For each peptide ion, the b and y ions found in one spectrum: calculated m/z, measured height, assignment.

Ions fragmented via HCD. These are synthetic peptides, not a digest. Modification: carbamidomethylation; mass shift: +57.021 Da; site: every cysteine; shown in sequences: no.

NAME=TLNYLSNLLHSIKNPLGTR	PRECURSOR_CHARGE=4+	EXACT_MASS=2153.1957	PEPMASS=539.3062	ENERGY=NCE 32
ProductMz | rel. int. (%) | ion
175.119 | 6 | y_1
215.139 | 30 | b_2
272.166 | 14 | y_5²⁺
329.182 | 11 | b_3
333.188 | 19 | y_3
374.884 | 4 | y_10³⁺
393.235 | 5 | y_7²⁺
446.272 | 6 | y_4
488.288 | 5 | y_13³⁺
492.245 | 4 | b_4
493.293 | 6 | y_9²⁺
517.298 | 16 | y_14³⁺
543.325 | 38 | y_5
554.993 | 14 | y_15³⁺
561.823 | 32 | y_10²⁺
609.348 | 10 | y_16³⁺
618.365 | 15 | y_11²⁺
647.362 | 8 | y_17³⁺
657.368 | 23 | y_6
674.907 | 14 | y_12²⁺
731.928 | 23 | y_13²⁺
775.444 | 100 | y_14²⁺
785.463 | 9 | y_7
831.986 | 87 | y_15²⁺
898.547 | 7 | y_8
913.518 | 6 | y_16²⁺
985.579 | 21 | y_9
1122.638 | 13 | y_10
1235.722 | 4 | y_11

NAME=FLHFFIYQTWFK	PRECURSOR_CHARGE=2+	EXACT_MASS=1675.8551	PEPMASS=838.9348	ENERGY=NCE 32
ProductMz | rel. int. (%) | ion
147.113 | 18 | y_1
294.181 | 34 | y_2
398.219 | 100 | b_3
480.261 | 16 | y_3
545.287 | 30 | b_4
581.308 | 23 | y_4
692.355 | 22 | b_5
708.859 | 34 | y_10²⁺
709.367 | 34 | y_5
805.440 | 19 | b_6
872.430 | 32 | y_6
968.503 | 11 | b_7
985.514 | 25 | y_7
1096.562 | 7 | b_8
1132.583 | 59 | y_8
1197.609 | 6 | b_9
1279.651 | 43 | y_9
1416.710 | 5 | y_10

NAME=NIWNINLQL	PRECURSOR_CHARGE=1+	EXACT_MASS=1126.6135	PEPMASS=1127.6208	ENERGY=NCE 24
ProductMz | rel. int. (%) | ion
228.134 | 6 | b_2
260.160 | 4 | y_2
373.245 | 2 | y_3
414.214 | 14 | b_3
487.287 | 6 | y_4
528.257 | 41 | b_4
600.372 | 9 | y_5
641.341 | 78 | b_5
714.414 | 12 | y_6
755.383 | 28 | b_6
868.468 | 100 | b_7
900.494 | 24 | y_7
996.526 | 49 | b_8
1013.578 | 1 | y_8